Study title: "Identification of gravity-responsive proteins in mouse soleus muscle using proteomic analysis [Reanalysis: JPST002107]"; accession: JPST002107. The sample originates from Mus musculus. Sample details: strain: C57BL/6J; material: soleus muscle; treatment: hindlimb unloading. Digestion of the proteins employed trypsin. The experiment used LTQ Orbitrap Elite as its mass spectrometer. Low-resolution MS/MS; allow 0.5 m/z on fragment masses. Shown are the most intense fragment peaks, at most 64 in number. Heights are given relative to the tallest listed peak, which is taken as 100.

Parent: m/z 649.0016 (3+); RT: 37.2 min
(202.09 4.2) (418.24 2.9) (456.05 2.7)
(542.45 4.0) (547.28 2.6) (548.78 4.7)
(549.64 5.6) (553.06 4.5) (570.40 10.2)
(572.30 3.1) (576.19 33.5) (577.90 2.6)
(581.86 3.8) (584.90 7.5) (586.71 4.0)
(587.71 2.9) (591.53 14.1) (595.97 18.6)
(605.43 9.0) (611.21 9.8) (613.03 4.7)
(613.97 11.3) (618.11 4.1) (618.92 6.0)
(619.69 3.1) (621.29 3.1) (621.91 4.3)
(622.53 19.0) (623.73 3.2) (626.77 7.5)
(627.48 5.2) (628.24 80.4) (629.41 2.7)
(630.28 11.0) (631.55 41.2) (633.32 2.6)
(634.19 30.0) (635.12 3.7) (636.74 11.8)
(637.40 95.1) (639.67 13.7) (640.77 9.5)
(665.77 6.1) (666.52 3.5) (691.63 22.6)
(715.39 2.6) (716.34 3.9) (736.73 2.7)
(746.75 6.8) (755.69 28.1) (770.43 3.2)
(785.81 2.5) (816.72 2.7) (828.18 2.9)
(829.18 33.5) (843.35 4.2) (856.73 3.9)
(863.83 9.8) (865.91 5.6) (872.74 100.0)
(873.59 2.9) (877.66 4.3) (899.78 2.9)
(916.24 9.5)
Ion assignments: y(10)++ (591.53), y(12)++ (691.63), y(13)++ (755.69), y(14)++ (829.18), y(15)++ (872.74), y(16)++ (916.24), y(16)+++ (611.21), b(2)+ (202.09)
Top hit: (+57.02)-GSSFQTVSALHRENLNK, 70%
Observed mass: 1943.983 Da